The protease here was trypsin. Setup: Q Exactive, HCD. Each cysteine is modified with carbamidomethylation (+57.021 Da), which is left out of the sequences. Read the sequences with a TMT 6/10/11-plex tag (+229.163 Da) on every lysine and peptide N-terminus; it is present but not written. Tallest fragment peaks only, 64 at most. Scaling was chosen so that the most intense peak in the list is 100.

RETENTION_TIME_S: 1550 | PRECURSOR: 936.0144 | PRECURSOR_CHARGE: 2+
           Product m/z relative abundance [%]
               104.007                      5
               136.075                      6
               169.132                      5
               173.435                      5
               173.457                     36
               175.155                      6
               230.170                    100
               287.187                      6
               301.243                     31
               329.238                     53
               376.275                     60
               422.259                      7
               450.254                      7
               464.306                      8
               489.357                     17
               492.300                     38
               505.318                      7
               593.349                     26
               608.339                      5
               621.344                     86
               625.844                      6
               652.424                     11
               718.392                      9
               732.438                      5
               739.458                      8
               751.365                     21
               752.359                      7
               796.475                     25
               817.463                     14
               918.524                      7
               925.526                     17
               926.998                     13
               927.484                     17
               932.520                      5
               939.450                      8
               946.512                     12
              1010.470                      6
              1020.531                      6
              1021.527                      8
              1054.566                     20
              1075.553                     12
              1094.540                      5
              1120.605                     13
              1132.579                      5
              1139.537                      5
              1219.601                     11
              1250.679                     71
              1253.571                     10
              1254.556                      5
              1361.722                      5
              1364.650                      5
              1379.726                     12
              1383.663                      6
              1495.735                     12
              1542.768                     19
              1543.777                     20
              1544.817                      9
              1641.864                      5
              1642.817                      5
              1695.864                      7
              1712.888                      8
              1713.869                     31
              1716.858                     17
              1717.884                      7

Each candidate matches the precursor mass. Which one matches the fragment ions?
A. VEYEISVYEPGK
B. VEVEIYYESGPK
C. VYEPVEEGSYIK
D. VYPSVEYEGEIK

C; VYEPVEEGSYIK. Matched b and y ions: 7 for A, 4 for B, 21 for C and 7 for D.

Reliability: very high, 99%
Fragment annotation: 136.075 immonium Y; 230.170 cleaved tag; 301.243 a(1); 329.238 b(1); 376.275 y(1); 464.306 a(2); 489.357 y(2); 492.300 b(2); 593.349 a(3); 621.344 b(3); 625.844 y(9)²⁺; 652.424 y(3); 718.392 b(4); 739.458 y(4); 796.475 y(5); 817.463 b(5); 925.526 y(6); 926.998 precursor-H2O²⁺; 927.484 precursor-NH3²⁺; 946.512 b(6); 1054.566 y(7); 1075.553 b(7); 1132.579 b(8); 1219.601 b(9); 1250.679 y(9); 1361.722 y(10)-H2O; 1364.650 b(10)-H2O; 1379.726 y(10); 1495.735 b(11); 1542.768 y(11); 1543.777 y(11) iso1
Likely also present: GYWDTSAENIEK, 2+, precursor 935.98. Ions: 450.254 b(2); 505.318 y(2); 751.365 b(4); 932.520 y(6); 1010.470 b(7); 1120.605 y(8)